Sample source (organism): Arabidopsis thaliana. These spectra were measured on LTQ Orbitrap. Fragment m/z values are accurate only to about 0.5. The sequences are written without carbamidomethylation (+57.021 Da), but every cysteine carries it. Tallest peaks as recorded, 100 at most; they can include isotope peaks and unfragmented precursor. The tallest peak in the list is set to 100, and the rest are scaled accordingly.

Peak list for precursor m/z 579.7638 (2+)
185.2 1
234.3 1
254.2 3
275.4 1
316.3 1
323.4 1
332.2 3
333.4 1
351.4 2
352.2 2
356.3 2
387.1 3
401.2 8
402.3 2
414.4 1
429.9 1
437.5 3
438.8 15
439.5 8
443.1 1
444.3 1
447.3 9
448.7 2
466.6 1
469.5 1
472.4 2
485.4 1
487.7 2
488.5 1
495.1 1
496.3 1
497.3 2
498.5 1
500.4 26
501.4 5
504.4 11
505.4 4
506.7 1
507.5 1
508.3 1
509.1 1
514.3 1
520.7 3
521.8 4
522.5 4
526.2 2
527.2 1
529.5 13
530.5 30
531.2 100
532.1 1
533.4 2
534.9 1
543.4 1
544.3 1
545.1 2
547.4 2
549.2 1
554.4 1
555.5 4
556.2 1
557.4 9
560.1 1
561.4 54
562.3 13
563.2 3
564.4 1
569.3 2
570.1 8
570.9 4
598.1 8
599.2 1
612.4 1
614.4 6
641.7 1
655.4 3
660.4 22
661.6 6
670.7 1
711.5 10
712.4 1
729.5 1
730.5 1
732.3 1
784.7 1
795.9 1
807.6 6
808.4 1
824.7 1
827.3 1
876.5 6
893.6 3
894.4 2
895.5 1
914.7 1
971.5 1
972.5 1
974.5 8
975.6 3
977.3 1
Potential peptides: {"ALS[Phospho]FVGGN[Deamidated]GGAK": 0.99}
Calculated mass: 1157.5118 Da
Error: +1.1 ppm
Share of listed intensity explained: 64%
Cleavages seen: 7 of 11
Peak assignments: 332.2 is y4, 447.3 is y5 +N[Deamidated], 504.4 is y6 +G, 561.4 is y7 +G, 660.4 is y8 +V, 807.6 is y9 +F, 974.5 is y10 +S[Phospho], 655.4 is b6, 876.5 is y10-H3PO4, 438.8 is y10-H3PO4++, 254.2 is b3-H3PO4, 401.2 is b4-H3PO4, 500.4 is b5-H3PO4, 557.4 is b6-H3PO4, 614.4 is b7-H3PO4, 729.5 is b8-H3PO4, 531.2 is p-H3PO4++, 402.3 is b4-H3PO4 13C, 501.4 is b5-H3PO4 13C, 505.4 is y6 13C, 562.3 is y7 13C, 661.6 is y8 13C, 975.6 is y10 13C